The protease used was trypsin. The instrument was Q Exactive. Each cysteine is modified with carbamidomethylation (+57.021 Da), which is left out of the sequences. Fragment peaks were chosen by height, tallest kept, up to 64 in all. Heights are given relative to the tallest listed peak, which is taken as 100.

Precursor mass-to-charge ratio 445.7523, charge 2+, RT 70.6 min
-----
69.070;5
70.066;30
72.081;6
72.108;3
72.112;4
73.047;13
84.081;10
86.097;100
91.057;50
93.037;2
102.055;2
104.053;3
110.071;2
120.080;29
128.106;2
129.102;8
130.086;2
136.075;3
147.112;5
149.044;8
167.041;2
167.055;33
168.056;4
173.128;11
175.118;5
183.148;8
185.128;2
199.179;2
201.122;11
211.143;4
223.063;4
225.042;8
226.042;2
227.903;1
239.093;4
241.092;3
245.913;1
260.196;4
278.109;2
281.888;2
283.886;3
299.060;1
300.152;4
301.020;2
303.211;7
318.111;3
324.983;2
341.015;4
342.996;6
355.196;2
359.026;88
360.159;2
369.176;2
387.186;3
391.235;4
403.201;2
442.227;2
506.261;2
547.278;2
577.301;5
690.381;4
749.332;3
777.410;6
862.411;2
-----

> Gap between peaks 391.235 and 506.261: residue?
It works out to 115.026, which fits aspartate (D) (residue mass 115.027).

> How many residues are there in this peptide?
Peptide length = 8 residues.

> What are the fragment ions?
y1 +K = 147.112; y2 +L = 260.196; y3 +M = 391.235; y4 +D = 506.261; y5 +A = 577.301; y6 +L = 690.381; y7 +S = 777.410; b2 +IS = 201.122; y1-H2O = 129.102; y1-NH3 = 130.086; a2 = 173.128; int LAD = 300.152; int ADM = 318.111; int DML = 360.159; int SLAD = 387.186; imm K-NH3 = 84.081; imm L/I = 86.097; imm M = 104.053

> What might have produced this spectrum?
  ISLADMLK, 99%

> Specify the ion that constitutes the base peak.
m/z 86.097 is due to imm L/I, that is, the immonium ion of leucine or isoleucine.

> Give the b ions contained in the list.
b2.